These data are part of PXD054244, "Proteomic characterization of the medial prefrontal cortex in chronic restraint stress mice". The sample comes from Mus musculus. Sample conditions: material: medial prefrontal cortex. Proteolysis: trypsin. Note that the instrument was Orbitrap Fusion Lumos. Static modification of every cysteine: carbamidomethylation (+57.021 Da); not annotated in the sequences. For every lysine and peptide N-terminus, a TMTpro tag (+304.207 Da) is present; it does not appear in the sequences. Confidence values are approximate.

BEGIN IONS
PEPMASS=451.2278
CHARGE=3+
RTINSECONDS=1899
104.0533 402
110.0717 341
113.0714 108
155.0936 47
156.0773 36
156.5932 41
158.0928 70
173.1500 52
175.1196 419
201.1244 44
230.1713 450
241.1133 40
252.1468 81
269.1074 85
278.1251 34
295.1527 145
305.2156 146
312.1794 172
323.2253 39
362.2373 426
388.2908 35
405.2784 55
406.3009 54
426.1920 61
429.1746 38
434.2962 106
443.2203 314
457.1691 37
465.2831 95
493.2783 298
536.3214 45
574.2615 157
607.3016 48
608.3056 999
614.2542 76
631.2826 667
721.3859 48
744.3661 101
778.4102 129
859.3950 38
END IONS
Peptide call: GMDLGMMHR
Match probability: 0.99
Modifications: only the fixed ones | Chemical formula: C49[13C]7H95N15[15N]2O15S3 | Matched intensity: 81% | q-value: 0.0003 | Source protein: Translation initiation factor IF-3, mitochondrial (Mtif3, Q9CZD5) | Position in protein: 91-99 | Observed mass: 1350.662 Da
Assignments:
M immonium	104.0533
H immonium	110.0717
y2^2	156.5932
y1-17	158.0928
y1	175.1196
int MH-28	241.1133
int MH	269.1074
y2-17	295.1527
tag ion	305.2156
y2	312.1794
b1	362.2373
y3-17	426.1920
y3	443.2203
int GMMH	457.1691
a2	465.2831
b2	493.2783
y4	574.2615
b3	608.3056
y5-17	614.2542
y5	631.2826
b4	721.3859
y6	744.3661
b5	778.4102
y7	859.3950